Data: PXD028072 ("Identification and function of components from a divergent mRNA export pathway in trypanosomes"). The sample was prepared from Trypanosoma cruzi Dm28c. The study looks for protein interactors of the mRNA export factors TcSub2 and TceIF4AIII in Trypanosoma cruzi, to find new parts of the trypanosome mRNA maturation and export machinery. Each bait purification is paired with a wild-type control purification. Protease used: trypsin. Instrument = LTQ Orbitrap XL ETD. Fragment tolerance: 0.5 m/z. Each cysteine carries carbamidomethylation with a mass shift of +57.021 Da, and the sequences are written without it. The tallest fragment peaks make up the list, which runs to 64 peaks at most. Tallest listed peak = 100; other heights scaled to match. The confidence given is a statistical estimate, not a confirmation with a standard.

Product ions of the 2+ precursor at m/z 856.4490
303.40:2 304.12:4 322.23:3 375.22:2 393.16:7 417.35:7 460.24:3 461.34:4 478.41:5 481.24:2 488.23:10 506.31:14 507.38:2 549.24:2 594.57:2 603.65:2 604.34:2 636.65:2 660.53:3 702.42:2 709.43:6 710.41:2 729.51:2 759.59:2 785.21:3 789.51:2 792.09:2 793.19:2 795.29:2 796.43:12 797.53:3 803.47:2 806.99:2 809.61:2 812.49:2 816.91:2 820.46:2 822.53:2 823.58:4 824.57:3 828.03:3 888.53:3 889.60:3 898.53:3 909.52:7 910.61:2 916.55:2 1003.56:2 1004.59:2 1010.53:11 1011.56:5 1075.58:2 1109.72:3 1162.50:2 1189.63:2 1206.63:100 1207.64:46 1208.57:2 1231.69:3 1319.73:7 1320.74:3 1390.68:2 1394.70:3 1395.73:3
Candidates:
1. ASYALPVTLSDLYNGK (near certain)
Mods: none | Chemical formula: C78H122N18O25 | Error: +0.3 ppm | Matched intensity: 78% | Bonds covered: 10 of 15 | Species: Trypanosoma cruzi | Measured neutral mass: 1710.883 Da
Fragment matches: 304.12 [b3-H2O], 322.23 [b3], 375.22 [b4-H2O], 393.16 [b4], 478.41 [a5], 481.24 [y4], 488.23 [b5-H2O], 506.31 [b5], 507.38 [b5 isotope], 660.53 [y12++], 702.42 [b7], 709.43 [y6], 710.41 [y6 isotope], 796.43 [y7], 797.53 [y7 isotope], 803.47 [b8], 888.53 [a9], 898.53 [b9-H2O], 909.52 [y8], 910.61 [y8 isotope], 916.55 [b9], 1003.56 [b10], 1010.53 [y9], 1011.56 [y9 isotope], 1109.72 [y10], 1206.63 [y11], 1207.64 [y11 isotope], 1231.69 [b12], 1319.73 [y12], 1320.74 [y12 isotope], 1394.70 [b13], 1395.73 [b13 isotope]